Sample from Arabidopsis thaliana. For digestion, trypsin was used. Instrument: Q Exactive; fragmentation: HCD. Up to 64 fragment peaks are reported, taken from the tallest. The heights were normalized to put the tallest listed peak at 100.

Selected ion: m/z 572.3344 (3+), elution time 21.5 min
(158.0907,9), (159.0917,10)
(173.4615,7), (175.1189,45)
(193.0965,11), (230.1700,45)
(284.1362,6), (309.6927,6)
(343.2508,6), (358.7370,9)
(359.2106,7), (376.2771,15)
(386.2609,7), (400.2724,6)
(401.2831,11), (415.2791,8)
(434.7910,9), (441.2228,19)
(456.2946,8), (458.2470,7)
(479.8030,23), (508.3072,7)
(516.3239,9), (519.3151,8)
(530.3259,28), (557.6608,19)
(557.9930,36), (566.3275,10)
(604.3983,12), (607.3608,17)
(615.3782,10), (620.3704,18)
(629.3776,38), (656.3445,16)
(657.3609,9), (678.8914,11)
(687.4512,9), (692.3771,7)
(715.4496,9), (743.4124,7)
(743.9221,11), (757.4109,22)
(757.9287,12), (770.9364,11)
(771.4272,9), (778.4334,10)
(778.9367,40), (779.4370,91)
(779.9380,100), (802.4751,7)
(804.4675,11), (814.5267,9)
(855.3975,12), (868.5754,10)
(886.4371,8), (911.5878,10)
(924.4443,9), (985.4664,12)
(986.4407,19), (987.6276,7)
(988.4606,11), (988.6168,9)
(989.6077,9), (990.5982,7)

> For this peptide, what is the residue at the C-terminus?
R = arginine.

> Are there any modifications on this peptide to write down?
Yes, namely a TMT 6/10/11-plex tag on the N-terminus and a TMT 6/10/11-plex tag on K2.

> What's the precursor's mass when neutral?
(m/z − 1.00728) × 3 = 1713.981 Da.

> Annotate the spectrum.
175.1189 [y(1)+] | 458.2470 [y(3)+] | 656.3445 [y(5)+] | 757.4109 [y(6)+] | 886.4371 [y(7)+] | 678.8914 [y(9)++] | 359.2106 [b(1)+] | 358.7370 [b(2)++] | 415.2791 [b(3)++] | 479.8030 [b(4)++] | 530.3259 [b(5)++] | 629.3776 [b(7)++] | 770.9364 [b(9)++] | 158.0907 [y(1)-NH3+] | 441.2228 [y(3)-NH3+] | 620.3704 [b(7)-H2O++] | 566.3275 [parent-H2O+++] | 159.0917 [W immonium] | 230.1700 [intact tag]

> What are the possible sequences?
1) (+229.16)-EK(+229.16)IETPTPWR (0.99)